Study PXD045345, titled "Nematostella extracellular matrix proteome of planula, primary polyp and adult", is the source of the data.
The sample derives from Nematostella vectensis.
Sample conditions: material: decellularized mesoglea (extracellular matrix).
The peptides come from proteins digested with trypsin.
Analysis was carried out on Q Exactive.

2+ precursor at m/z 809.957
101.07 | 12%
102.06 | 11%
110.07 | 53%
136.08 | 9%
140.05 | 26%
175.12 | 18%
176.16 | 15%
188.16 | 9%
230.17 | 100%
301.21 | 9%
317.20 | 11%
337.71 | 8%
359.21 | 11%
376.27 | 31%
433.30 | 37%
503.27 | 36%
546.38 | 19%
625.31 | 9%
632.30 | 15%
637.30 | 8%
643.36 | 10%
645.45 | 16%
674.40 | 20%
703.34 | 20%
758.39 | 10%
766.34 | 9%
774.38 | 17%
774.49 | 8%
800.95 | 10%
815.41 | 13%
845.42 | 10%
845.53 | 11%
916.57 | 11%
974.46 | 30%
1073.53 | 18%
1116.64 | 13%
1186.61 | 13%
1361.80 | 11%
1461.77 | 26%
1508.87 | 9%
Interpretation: [TMT6plex]-SADEAAAEVIGK[TMT6plex]
Est. probability: 99%
Modified residues: a TMT 6/10/11-plex tag on the N-terminus and a TMT 6/10/11-plex tag on K12
Formula: C64[13C]8H121N15[15N]2O24
Monoisotopic mass: 1617.8979 Da
Share of listed intensity explained: 60%
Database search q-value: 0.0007
From protein: Serine/threonine kinase-like domain-containing protein STKLD1 (NEMVEDRAFT_v1g204287, A7RZ36)
Residues: 381-392
Residues the ladder does not order: A2-D3
Fragment matches: imm. E at 102.06 | cleaved tag at 230.17 | b1 at 317.20 | y1 at 376.27 | y2 at 433.30 | b3 at 503.27 | y3 at 546.38 | b4 at 632.30 | y4 at 645.45 | b5 at 703.34 | b6 at 774.38 | y5 at 774.49 | precursor-H2O++ at 800.95 | b7 at 845.42 | y6 at 845.53 | y7 at 916.57 | b8 at 974.46 | b9 at 1073.53 | y9 at 1116.64 | b10 at 1186.61